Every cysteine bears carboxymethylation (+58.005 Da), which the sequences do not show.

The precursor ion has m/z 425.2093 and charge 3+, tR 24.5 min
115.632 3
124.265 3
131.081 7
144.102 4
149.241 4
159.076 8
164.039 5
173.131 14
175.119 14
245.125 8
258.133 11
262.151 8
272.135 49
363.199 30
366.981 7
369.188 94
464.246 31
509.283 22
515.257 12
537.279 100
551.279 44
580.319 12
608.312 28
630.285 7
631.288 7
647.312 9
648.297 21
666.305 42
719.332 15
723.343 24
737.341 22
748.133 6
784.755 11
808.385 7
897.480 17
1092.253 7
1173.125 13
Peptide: RDPPAADSTTSR - very high, 99%
Mods: none
Formula: C50H84N18O21
Error: +0.2 ppm
Share of listed intensity explained: 79%
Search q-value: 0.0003
Measured neutral mass: 1272.606 Da
Fragment ions: 175.119 y1+, 245.125 y2-NH3+, 262.151 y2+, 272.135 b2+, 363.199 y3+, 369.188 b3+, 464.246 y4+, 509.283 a5+, 537.279 b5+, 551.279 y5+, 580.319 a6+, 608.312 b6+, 648.297 y6-H2O+, 666.305 y6+, 719.332 y7-H2O+, 723.343 b7+, 737.341 y7+, 808.385 y8+

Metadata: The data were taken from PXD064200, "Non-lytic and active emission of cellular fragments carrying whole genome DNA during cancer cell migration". The origin of the sample is Mus musculus. Protease for the digest: trypsin. The mass spectrometer used for acquisition was Orbitrap Fusion.